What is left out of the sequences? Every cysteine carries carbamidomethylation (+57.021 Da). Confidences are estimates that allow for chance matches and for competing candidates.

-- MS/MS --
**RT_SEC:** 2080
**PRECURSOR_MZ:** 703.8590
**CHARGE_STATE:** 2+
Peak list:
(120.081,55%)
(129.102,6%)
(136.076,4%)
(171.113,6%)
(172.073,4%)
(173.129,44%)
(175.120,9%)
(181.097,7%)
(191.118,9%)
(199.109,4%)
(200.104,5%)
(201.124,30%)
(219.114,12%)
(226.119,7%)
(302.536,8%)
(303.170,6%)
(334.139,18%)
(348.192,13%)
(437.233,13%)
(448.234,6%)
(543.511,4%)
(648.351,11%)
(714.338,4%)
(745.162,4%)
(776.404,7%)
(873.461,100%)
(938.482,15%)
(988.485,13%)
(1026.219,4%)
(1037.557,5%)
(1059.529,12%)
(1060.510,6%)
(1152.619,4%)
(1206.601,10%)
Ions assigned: 175.12 y1 | 448.23 y3 | 648.35 y5 | 776.40 y6 | 873.46 y7 | 437.23 y7++ | 988.49 y8 | 1059.53 y9 | 1206.60 y10 | 201.12 b2 | 348.19 b3 | 173.13 a2 | 191.12 FA-CO internal | 219.11 FA internal | 226.12 PQ internal | 334.14 FAD internal | 120.08 imm. F
Match: SLFADPQTVICR 99%
Modified residues: only the fixed ones
Molecular formula: C61H99N17O19S
Calculated monoisotopic mass: 1405.7024 Da
Explained intensity: 79%
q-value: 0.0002
Source protein: Rhoptry kinase family protein ROP39 (BN1205_072800, V4Z9F7)
Position in protein: 443-454
Organism: Toxoplasma gondii
Measured neutral mass: 1405.703 Da
Peptide ends: one end was not made by the enzyme
Order not fixed by the main ion series: S1-L2, T8-V9, I10-C11

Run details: Species of origin: Toxoplasma gondii RH. Tachyzoites lysed in NP-40 buffer; anti-HA immunoprecipitation with protein A/G magnetic beads; short SDS-PAGE, in-gel trypsin digestion; LC-MS/MS on Q Exactive HF with HCD fragmentation. Experimental condition: strain: RH TIR1; material: tachyzoites grown in human foreskin fibroblasts; genotype: VMP1 auxin-inducible degron, HA-tagged; treatment: no auxin (IAA); time: 48 h post-infection; extract: anti-HA immunoprecipitate. The digest was prepared with trypsin. Data were collected with HCD fragmentation on Q Exactive HF.